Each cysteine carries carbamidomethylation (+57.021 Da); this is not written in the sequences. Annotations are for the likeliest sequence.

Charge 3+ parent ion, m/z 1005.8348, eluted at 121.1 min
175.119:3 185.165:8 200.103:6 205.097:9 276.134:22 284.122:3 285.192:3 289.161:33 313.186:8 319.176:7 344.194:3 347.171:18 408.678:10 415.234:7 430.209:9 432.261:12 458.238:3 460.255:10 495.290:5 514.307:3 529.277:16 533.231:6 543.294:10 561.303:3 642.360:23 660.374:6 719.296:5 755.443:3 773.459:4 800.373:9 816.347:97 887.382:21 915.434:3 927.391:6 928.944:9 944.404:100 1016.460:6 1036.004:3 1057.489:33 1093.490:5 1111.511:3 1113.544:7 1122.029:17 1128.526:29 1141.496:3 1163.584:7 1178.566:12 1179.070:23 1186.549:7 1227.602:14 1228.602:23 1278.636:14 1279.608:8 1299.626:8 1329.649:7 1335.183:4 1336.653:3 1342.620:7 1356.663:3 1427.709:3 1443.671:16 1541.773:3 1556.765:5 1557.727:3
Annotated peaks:
944.404 → y9
816.347 → y7
289.161 → y2
1057.489 → y10
1128.526 → y11
1179.070 → y23²⁺ 13C
642.360 → b7-H2O
276.134 → b3
887.382 → y8
347.171 → b4
1122.029 → y22²⁺
1443.671 → y14
1227.602 → y12
1178.566 → y23²⁺
432.261 → a5
408.678 → y7²⁺
460.255 → b5
543.294 → b6-H2O
205.097 → b2
928.944 → y18²⁺
313.186 → internal GAAL
319.176 → a4
1342.620 → y13
533.231 → y4
660.374 → b7
200.103 → internal GAA
1556.765 → y15
719.296 → y6
773.459 → b8
561.303 → b6
175.119 → y1
755.443 → b8-H2O
1036.004 → y20²⁺
284.122 → internal PGE
1111.511 → y11-NH3
Top hit: FGAALTVLGDVN[Deamidated]GDKLTDVAIGAPGEEDNR
Match confidence: 99%
Calculated mass: 3014.4833 Da; Precursor mass error: -0.2 ppm; Matched intensity: 76%; Bond coverage: 22 of 29; Residues whose order the peaks leave open: F1-G2, G9-D10, V11-N12, G13-K15, G25-E26, E27-D28

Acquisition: Species: Homo sapiens. Experimental condition: material: monocyte culture supernatant (secretome); method: SDS-PAGE in-gel digest, nanoLC-MS/MS Q Exactive HCD, label-free. Proteolysis was carried out with trypsin. Fragmentation technique: HCD.